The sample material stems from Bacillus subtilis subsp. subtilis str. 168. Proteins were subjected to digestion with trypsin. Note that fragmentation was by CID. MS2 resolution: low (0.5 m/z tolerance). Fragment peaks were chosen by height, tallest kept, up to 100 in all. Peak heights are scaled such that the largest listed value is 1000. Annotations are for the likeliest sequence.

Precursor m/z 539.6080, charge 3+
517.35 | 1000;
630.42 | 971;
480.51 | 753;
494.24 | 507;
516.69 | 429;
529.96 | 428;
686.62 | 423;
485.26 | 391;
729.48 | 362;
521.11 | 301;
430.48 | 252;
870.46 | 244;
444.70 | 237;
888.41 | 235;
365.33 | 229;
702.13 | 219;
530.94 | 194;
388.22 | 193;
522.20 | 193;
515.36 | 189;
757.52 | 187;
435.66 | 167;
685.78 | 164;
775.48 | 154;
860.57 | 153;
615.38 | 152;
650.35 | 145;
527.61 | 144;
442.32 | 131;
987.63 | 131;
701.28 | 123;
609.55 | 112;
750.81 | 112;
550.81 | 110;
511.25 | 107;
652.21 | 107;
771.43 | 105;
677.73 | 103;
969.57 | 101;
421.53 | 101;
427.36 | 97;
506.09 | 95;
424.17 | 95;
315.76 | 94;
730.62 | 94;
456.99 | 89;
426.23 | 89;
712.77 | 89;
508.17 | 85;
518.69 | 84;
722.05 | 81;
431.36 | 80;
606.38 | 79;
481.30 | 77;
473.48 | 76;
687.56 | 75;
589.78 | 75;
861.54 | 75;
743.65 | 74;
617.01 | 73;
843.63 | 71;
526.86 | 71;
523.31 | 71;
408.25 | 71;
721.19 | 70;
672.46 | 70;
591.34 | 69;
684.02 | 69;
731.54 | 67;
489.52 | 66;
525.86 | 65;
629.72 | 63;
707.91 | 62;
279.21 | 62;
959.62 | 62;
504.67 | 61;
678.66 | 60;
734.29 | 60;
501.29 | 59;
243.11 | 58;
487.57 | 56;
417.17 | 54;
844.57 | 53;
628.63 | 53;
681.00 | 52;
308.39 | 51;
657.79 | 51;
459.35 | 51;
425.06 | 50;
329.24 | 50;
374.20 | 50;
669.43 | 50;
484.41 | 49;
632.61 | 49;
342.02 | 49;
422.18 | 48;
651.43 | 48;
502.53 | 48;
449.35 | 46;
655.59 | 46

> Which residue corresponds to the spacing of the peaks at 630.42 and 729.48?
A gap of 99.06 fits valine (V), residue mass 99.07.

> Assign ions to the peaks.
517.35: y4, 630.42: y5 +L, 315.76: y5²⁺, 729.48: y6 +V, 365.33: y6²⁺, 775.48: b7, 888.41: b8 +L, 444.70: b8²⁺, 987.63: b9 +V, 494.24: b9²⁺, 550.81: b10²⁺ +L, 672.46: b12²⁺ +EN, 722.05: b13²⁺ +V, 243.11: b2-H2O, 870.46: b8-H2O, 485.26: b9-H2O²⁺, 388.22: y3 or b7²⁺, 730.62: y6 13C

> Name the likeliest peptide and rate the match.
1. EMKDGDVLVLENVR	0.90